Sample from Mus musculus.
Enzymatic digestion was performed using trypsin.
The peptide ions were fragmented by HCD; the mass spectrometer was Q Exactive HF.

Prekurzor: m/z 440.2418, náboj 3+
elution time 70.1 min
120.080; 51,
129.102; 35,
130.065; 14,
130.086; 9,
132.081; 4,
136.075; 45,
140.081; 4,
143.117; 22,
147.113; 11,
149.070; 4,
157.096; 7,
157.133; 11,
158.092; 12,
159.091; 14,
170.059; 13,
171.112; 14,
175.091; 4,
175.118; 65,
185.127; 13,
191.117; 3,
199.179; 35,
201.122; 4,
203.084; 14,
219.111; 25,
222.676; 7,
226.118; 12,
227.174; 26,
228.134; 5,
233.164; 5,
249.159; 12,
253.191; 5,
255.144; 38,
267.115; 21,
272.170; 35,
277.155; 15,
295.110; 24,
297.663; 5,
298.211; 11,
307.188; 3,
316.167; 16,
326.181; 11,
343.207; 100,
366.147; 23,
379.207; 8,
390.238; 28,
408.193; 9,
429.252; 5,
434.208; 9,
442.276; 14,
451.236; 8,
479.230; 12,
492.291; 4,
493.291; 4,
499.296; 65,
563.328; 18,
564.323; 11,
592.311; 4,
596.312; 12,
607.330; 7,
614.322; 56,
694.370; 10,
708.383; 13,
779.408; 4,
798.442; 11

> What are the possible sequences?
LLYMAIDGVAPR
Certainty: confident

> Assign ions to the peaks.
129.102: int. GV-CO, 136.075: imm(Y), 143.117: int. VA-CO, 157.096: int. GV, 157.133: int. AI-CO, 158.092: y1-NH3, 171.112: int. VA, 175.091: int. MA-CO, 175.118: y1, 185.127: int. AI, 199.179: a2, 203.084: int. MA, 227.174: b2, 228.134: int. GVA, 249.159: int. LY-CO, 255.144: y2-NH3, 267.115: int. YM-CO, 272.170: y2, 277.155: int. LY, 295.110: int. YM, 316.167: int. MAI, 326.181: y3-NH3, 343.207: y3, 366.147: int. YMA, 390.238: b3, 408.193: int. LYM, 442.276: y4, 479.230: int. LYMA, 499.296: y5, 592.311: b5, 596.312: y6-H2O, 614.322: y6, 798.442: y8

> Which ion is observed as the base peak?
What appears at m/z 343.207 is y3, namely the last 3 residues (APR), charge 1+.

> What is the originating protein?
5'-3' exoribonuclease 2 (Xrn2, Q9DBR1), residues 97 to 108.

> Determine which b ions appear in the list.
b2, b3 and b5.

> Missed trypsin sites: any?
Missed cleavages: none.